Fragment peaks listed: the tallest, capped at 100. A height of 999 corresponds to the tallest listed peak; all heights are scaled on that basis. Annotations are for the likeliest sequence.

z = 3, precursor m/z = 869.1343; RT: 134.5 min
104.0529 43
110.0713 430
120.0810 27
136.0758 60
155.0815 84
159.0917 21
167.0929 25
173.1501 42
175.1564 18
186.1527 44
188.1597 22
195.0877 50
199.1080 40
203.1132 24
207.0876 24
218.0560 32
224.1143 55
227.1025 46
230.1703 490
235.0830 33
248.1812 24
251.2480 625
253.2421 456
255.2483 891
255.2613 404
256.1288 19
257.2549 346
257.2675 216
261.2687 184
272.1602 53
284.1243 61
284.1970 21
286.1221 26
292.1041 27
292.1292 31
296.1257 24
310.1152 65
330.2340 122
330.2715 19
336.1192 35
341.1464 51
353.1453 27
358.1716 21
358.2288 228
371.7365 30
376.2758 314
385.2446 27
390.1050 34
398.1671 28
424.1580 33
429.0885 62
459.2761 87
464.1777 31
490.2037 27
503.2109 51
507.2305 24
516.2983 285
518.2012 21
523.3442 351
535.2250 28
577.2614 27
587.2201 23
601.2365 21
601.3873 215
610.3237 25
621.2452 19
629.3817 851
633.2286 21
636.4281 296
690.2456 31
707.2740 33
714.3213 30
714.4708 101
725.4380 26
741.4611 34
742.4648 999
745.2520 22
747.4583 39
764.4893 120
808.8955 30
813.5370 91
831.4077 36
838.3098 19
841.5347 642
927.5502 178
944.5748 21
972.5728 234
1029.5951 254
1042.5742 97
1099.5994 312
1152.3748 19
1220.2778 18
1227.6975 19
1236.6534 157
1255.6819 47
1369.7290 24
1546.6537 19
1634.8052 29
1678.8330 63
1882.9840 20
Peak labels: y(1) +K[TMT6plex] at 376.2758, y(2) +F at 523.3442, y(3) +L at 636.4281, y(4) +Q at 764.4893, y(5) +Y at 927.5502, y(6) +D at 1042.5742, y(7) +G at 1099.5994, y(8) +H at 1236.6534, b(1) +[TMT6plex]-Q at 358.2288, b(2) +T at 459.2761, b(3) +G at 516.2983, b(4) +L at 629.3817, b(5) +L at 742.4648, b(6) +V at 841.5347, b(7) +M at 972.5728, b(8) +G at 1029.5951, b(10) +PE at 1255.6819, b(11) +N at 1369.7290, b(14) +HGD at 1678.8330, y(4)-NH3 at 747.4583, y(8)-NH3²⁺ at 610.3237, y(12)-NH3²⁺ at 808.8955, b(5)-NH3 at 725.4380, b(14)-NH3²⁺ at 831.4077, a(1) at 330.2340, a(4) at 601.3873, a(5) at 714.4708, a(6) at 813.5370, a(7) at 944.5748, a(10) at 1227.6975, GP internal at 155.0815, HG-CO internal at 167.0929, HG internal at 195.0877, PE-CO internal at 199.1080, PE internal at 227.1025, TGL internal at 272.1602, GPE internal at 284.1243, GLL internal at 284.1970, MGP internal at 286.1221, YQ internal at 292.1292, HGD internal at 310.1152, GDY internal at 336.1192, PEN internal at 341.1464, TGLL internal at 385.2446, GPEN internal at 398.1671, NHGD internal at 424.1580, GDYQ internal at 464.1777, PENHG internal at 535.2250, imm. M at 104.0529, imm. H at 110.0713, imm. F at 120.0810, imm. Y at 136.0758, tag ion at 230.1703
Proposed peptides:
- [TMT6plex]-QTGLLVMGPENHGDYQLFK[TMT6plex]: 0.99
Molecular formula: C112[13C]8H187N27[15N]2O33S | Mass error: +1.3 ppm | Backbone bonds with an ion: 17 of 18 | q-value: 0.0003 | Protein: Peroxisomal sarcosine oxidase (A0A3Q2CPC8) | Position in protein: 88-106 | Measured neutral mass: 2604.381 Da | Residues whose order the peaks leave open: P9-E10

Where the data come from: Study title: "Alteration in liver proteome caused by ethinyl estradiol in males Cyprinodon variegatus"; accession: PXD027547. Biological source: Cyprinodon variegatus. Conditions of this sample: run type: fraction series; material: liver; sex: male; TMT mix: 5 ethinyl estradiol 100 ng/L pools and 5 solvent control (DMSO) pools; time: 7 days exposure. The proteins underwent trypsin digestion. Mass spectrometer: LTQ Orbitrap Elite.